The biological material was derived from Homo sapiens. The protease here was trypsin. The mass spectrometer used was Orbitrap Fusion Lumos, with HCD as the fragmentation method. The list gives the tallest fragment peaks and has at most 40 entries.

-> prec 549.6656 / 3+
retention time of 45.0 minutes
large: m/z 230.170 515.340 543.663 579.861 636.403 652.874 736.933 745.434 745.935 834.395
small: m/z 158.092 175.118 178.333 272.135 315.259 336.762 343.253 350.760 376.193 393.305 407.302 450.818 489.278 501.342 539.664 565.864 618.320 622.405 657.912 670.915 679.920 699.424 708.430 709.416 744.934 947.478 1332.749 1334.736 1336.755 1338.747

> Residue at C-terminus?
Arginine, i.e. R.

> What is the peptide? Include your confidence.
[+229.1629]-LK[+229.1629]LSEELSGGR (prob. 99%)

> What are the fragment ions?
[(175.12, "y1 +R"), (376.19, "y4 +SGG"), (489.28, "y5 +L"), (618.32, "y6 +E"), (834.40, "y8 +SE"), (947.48, "y9 +L"), (652.87, "y10(2+) +K[+229.1629]"), (343.25, "b1 +[+229.1629]-L"), (350.76, "b2(2+) +K[+229.1629]"), (407.30, "b3(2+) +L"), (450.82, "b4(2+) +S"), (515.34, "b5(2+) +E"), (579.86, "b6(2+) +E"), (636.40, "b7(2+) +L"), (679.92, "b8(2+) +S"), (708.43, "b9(2+) +G"), (736.93, "b10(2+) +G"), (158.09, "y1-17"), (272.14, "y3-17"), (670.92, "b8-18(2+)"), (699.42, "b9-18(2+)"), (315.26, "a1"), (543.66, "precursor-18(3+)"), (230.17, "intact tag")]

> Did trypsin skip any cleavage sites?
The count is 1, after K2.